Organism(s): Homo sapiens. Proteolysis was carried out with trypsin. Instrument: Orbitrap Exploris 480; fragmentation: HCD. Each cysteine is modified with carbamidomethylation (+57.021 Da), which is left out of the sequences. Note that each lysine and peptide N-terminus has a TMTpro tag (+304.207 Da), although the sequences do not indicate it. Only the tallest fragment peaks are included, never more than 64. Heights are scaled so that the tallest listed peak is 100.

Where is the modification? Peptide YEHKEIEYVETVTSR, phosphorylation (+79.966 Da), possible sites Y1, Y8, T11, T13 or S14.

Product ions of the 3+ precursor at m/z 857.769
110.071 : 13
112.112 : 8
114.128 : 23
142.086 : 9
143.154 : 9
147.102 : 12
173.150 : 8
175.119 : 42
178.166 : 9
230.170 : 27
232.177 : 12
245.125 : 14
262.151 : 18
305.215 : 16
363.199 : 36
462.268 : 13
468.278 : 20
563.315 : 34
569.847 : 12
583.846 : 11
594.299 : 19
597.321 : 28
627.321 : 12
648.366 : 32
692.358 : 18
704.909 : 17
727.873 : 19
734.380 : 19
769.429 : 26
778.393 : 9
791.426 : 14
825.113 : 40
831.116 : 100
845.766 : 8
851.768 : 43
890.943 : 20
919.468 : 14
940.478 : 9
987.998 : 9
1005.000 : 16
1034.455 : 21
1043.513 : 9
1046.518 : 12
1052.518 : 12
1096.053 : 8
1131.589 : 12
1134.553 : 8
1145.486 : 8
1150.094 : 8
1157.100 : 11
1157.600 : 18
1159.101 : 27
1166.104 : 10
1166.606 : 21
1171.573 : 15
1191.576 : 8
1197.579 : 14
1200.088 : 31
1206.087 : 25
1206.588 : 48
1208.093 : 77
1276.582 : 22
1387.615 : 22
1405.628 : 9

YEHKEIEY(ph)VETVTSR, with Y8 as the site. Fits Y8, not T11: y(5) at 563.315, y(6) at 692.358 and b(8)^2 at 890.943. Judged by y(3) at 363.199, y(5) at 563.315 and b(8)^2 at 890.943, the fit is to Y8 and not to T13. Compatible with y(3) at 363.199, y(5) at 563.315 and b(8)^2 at 890.943: Y8. Not compatible: S14.

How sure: 0.99
Fragment assignments: 110.07 imm(H), 175.12 y(1), 245.13 y(2)-NH3, 262.15 y(2), 305.22 intact tag, 363.20 y(3), 462.27 y(4), 468.28 b(1), 563.32 y(5), 583.85 b(4)^2, 597.32 b(2), 648.37 b(5)^2, 692.36 y(6), 704.91 b(6)^2, 734.38 b(3), 769.43 b(7)^2, 791.43 y(7), 825.11 prec-H3PO4^3, 851.77 prec-H2O^3, 890.94 b(8)^2, 919.47 y(12)^2, 940.48 b(9)^2, 988.00 y(13)^2, 1005.00 b(10)^2, 1034.46 y(8), 1043.51 y(14)-H2O^2, 1046.52 b(11)-H2O^2, 1052.52 y(14)^2, 1096.05 b(12)-H2O^2, 1145.49 y(9)-H2O, 1276.58 y(10), 1387.62 y(11)-H2O, 1405.63 y(11)